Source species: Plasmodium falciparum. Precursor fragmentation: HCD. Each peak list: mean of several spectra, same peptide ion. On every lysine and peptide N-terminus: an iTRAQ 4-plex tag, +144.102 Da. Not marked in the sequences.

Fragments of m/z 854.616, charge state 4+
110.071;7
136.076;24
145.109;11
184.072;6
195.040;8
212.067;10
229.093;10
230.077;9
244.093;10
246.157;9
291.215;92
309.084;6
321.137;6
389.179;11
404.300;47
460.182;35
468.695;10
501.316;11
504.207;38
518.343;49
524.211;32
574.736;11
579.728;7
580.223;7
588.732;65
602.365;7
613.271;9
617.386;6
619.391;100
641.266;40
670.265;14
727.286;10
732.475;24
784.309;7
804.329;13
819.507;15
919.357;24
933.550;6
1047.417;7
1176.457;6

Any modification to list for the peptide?
No, none to report.

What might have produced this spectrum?
EDDHYDQEYNNNNDNNNDDNSLTNIK [almost certain, 99%]

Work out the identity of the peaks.
110.071 immonium H
136.076 immonium Y
145.109 tag ion
229.093 int(NN)
230.077 int(ND)
244.093 int(DQ)
246.157 a1
291.215 y1
321.137 b4++
389.179 b2
404.300 y2
460.182 b6++
501.316 y3-NH3
504.207 b3
518.343 y3
524.211 b7++
579.728 b8-H2O++
580.223 b8-NH3++
588.732 b8++
602.365 y4-NH3
613.271 a4
619.391 y4
641.266 b4
670.265 b9++
727.286 b10++
732.475 y5
784.309 b11++
804.329 b5
819.507 y6
919.357 b6
933.550 y7
1047.417 b7
1176.457 b8

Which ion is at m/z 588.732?
For m/z 588.732, the assignment is b8++: the first 8 residues (EDDHYDQE), charge 2+.

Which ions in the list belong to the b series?
b2, b3, b4, b5, b6, b7, b8, b9, b10 and b11.

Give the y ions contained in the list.
y1, y2, y3, y4, y5, y6 and y7.